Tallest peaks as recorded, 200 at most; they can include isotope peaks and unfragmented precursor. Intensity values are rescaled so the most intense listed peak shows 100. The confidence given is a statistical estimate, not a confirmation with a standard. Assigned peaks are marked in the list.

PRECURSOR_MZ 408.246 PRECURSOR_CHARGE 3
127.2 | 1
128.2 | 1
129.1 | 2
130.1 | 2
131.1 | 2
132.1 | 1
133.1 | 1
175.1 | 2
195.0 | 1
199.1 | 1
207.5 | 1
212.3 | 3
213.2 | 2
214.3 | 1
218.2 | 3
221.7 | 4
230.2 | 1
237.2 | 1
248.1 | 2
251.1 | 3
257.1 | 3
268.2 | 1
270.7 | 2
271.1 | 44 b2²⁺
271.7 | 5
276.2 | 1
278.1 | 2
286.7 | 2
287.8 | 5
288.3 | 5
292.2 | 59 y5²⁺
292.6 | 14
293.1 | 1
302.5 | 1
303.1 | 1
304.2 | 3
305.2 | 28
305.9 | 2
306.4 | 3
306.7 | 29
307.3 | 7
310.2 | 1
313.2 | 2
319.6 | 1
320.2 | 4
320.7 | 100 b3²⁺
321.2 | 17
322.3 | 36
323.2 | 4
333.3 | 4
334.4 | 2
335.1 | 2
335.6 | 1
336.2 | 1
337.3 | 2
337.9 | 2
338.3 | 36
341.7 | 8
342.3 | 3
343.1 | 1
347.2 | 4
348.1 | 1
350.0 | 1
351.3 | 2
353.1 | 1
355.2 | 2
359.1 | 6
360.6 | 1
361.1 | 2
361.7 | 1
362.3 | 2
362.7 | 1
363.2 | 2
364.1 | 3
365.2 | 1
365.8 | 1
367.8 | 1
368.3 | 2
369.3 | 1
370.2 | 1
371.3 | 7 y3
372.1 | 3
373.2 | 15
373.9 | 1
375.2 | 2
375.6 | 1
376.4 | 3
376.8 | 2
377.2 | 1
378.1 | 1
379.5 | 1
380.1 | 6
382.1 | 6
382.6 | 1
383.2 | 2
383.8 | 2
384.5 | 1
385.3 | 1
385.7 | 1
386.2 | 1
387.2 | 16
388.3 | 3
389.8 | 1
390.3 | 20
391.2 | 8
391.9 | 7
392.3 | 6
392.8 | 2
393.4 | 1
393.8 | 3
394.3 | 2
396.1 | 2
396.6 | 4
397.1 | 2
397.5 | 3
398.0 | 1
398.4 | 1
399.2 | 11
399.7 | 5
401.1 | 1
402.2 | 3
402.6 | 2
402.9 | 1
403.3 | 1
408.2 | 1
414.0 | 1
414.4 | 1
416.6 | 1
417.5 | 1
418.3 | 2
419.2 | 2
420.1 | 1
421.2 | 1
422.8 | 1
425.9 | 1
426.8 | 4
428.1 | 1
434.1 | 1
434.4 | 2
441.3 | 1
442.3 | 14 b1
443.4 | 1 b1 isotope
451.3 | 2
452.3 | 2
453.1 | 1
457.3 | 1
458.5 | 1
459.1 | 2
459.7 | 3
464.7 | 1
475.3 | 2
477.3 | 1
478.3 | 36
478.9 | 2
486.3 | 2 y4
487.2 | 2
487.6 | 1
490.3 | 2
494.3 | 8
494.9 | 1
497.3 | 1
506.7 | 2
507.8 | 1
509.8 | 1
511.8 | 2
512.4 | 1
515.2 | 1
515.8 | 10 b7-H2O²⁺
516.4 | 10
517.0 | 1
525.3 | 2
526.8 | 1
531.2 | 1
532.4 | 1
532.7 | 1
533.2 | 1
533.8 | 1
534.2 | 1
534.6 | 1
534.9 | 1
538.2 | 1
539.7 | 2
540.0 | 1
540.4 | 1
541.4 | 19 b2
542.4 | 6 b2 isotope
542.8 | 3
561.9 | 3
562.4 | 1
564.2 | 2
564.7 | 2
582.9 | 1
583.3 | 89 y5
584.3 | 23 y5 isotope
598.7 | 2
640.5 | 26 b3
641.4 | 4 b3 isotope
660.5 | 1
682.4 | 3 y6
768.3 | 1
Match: (+304.21)-HVVPDVPR, 90%
Molecular formula: C49[13C]7H92N14[15N]2O14; Calculated monoisotopic mass: 1221.7154 Da; Intensity explained: 40%; Bond coverage: 5 of 7; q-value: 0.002; Precursor neutral mass: 1221.716 Da; Order taken from the database: V6-R8

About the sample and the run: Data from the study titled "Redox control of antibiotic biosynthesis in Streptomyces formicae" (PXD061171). The sample originates from Streptomyces formicae. Conditions of this sample: material: whole-cell biomass; medium: SFM agar; time: 5 days growth. Proteins were proteolysed with trypsin. Recorded with CID fragmentation (instrument: Orbitrap Eclipse). Low-resolution MS/MS; allow 0.5 m/z on fragment masses.